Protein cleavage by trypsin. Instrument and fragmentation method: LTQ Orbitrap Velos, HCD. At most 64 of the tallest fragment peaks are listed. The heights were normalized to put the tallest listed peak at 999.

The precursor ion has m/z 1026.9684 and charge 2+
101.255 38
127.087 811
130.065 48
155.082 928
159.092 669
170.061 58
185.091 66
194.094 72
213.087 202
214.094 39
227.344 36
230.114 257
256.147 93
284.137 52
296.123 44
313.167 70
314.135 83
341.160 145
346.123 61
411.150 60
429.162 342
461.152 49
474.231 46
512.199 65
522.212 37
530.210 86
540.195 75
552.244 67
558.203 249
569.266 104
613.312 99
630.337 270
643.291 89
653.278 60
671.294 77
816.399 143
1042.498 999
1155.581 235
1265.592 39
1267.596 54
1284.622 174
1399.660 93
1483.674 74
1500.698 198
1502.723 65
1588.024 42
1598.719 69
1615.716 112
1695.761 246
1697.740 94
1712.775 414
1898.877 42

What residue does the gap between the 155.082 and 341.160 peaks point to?
That is a gap of 186.078, so it matches tryptophan (W) (residue mass 186.079).

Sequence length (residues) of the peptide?
The peptide is 18 residues long.

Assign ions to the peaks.
a2	127.09
b2	155.08
imm W	159.09
y2-NH3	213.09
y2	230.11
int. PW-CO	256.15
int. PW	284.14
int. PDT-H2O	296.12
a3	313.17
int. PDT	314.14
b3	341.16
int. TDE	346.12
int. PDTD	429.16
int. DTDE	461.15
y4	474.23
int. PDTDE	558.20
int. PEADR	569.27
y5-NH3	613.31
y5	630.34
int. PDTDEL	671.29
y7	816.40
y9	1042.50
y10	1155.58
y11-NH3	1267.60
y11	1284.62
y12	1399.66
y13-NH3	1483.67
y13	1500.70
y14	1615.72
y15-NH3	1695.76
y15	1712.78
y16	1898.88

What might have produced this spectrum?
GPWPDTDELPEADRPFPN
Match confidence: confident, 99%

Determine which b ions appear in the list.
b2 and b3.

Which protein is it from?
Aldo/keto reductase (JK351_04475, A0A8T5CLV1), residues 204 to 221; it is shared, with other genes numbering 1.

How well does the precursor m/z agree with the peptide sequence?
Error in ppm: -0.1 (calculated m/z 1026.9685).

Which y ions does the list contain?
y2, y4, y5, y7, y9, y10, y11, y12, y13, y14, y15 and y16.